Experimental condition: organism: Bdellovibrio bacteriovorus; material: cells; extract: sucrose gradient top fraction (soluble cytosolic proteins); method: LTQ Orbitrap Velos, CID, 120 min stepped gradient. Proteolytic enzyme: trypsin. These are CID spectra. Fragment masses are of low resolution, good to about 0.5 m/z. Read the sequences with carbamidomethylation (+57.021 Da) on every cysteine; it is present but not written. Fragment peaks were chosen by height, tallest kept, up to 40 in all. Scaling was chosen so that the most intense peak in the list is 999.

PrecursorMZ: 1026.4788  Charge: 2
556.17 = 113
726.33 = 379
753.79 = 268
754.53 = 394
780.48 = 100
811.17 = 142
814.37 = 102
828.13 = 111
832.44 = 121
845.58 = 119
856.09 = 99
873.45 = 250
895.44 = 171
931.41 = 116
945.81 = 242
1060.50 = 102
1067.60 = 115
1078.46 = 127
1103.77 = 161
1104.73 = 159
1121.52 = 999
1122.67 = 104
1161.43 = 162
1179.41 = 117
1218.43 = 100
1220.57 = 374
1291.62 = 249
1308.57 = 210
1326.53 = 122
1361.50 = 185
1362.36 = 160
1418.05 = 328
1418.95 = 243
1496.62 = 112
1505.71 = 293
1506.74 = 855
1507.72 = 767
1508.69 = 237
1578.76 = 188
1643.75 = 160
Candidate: DDGSVASEAVFTFGLFDM(ox)K
Match confidence: 90%
Alternatives: nothing close
Modifications: oxidation on M18
Monoisotopic mass: 2050.9194 Da
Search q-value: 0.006
Organism: Bdellovibrio bacteriovorus
Order not fixed by the main ion series: D1-V5, S7-E8, G14-L15, D17-K19
Peak assignments:
556.17: y4
726.33: y6
873.45: y7
1121.52: y9
1220.57: y10
1291.62: y11
1507.72: y13
754.53: y13++
1578.76: y14
832.44: b9
931.41: b10
1078.46: b11
1179.41: b12
1326.53: b13
1496.62: b15
1643.75: b16
814.37: b9-H2O
1060.50: b11-H2O
1161.43: b12-H2O
1308.57: b13-H2O
1122.67: y9 isotope
1508.69: y13 isotope